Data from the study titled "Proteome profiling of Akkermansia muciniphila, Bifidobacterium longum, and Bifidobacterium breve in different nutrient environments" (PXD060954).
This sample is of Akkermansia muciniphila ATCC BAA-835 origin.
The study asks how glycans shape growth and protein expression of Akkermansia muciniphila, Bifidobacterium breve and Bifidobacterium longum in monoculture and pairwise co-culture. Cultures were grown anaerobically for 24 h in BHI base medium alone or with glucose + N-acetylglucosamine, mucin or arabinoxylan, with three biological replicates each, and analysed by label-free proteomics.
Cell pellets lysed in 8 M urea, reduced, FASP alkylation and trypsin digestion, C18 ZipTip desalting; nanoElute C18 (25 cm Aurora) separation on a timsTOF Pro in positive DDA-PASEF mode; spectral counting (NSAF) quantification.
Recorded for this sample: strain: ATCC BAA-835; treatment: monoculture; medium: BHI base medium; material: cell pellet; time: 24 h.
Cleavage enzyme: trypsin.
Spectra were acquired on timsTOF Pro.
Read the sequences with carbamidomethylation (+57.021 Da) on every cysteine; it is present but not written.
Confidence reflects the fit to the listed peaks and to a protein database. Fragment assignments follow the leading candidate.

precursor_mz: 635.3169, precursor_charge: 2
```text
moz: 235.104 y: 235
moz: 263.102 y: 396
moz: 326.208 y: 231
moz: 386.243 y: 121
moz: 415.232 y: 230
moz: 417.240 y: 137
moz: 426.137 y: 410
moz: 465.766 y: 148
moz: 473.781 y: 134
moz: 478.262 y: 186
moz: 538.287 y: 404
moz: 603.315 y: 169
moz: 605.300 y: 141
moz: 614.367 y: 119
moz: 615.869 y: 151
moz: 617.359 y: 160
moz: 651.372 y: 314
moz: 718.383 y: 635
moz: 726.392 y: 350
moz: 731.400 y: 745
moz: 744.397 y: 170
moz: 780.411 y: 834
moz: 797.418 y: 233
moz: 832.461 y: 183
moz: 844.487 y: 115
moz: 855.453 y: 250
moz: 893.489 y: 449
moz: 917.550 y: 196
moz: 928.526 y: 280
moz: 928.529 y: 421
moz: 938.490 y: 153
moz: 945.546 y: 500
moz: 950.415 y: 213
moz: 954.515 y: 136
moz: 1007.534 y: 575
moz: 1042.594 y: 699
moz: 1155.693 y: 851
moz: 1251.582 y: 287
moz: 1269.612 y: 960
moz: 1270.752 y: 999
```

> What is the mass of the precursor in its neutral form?
Evaluating 2 × (m/z − 1.00728) gives 1268.619 Da.

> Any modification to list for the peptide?
No reportable modification.

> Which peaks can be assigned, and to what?
538.287 y4, 651.372 y5 +I, 780.411 y6 +E, 893.489 y7 +L, 1007.534 y8 +N, 263.102 b2 +FD, 235.104 a2

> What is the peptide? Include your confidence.
FDNLEIYIDK (very high, 99%)

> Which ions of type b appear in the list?
b2.